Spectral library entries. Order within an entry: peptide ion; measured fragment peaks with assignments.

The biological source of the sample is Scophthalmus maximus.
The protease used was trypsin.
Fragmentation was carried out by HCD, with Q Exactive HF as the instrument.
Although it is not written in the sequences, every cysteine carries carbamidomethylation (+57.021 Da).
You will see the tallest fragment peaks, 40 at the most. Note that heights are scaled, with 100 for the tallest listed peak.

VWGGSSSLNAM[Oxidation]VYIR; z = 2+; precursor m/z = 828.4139
[1370.675]=100 y13,
[127.086]=63,
[1306.676]=54 y13-CH4SO,
[258.161]=47 a2,
[286.155]=41 b2,
[882.450]=38 y7,
[175.120]=26 y1,
[1169.596]=26 y10,
[1082.570]=24 y9,
[995.538]=23 y8,
[159.092]=22 W immonium,
[768.404]=20 y6,
[451.266]=20 y3,
[1313.648]=20 y12,
[129.102]=17,
[110.071]=17,
[187.087]=17,
[721.850]=15,
[778.871]=15 y14^2,
[697.373]=15 y5,
[1105.587]=13,
[147.113]=12,
[771.380]=12,
[120.080]=12,
[819.891]=11 parent-NH3^2,
[819.405]=11 parent-H2O^2,
[1256.616]=11 y11,
[130.065]=11,
[1083.558]=10,
[770.381]=10 y14-NH3^2,
[1048.463]=9,
[818.443]=9,
[721.345]=9,
[1047.458]=9,
[226.119]=9,
[1239.621]=9 y11-NH3,
[136.075]=9 Y immonium,
[343.174]=9 b3,
[810.414]=9,
[1238.615]=8 y11-H2O
Match probability: 0.99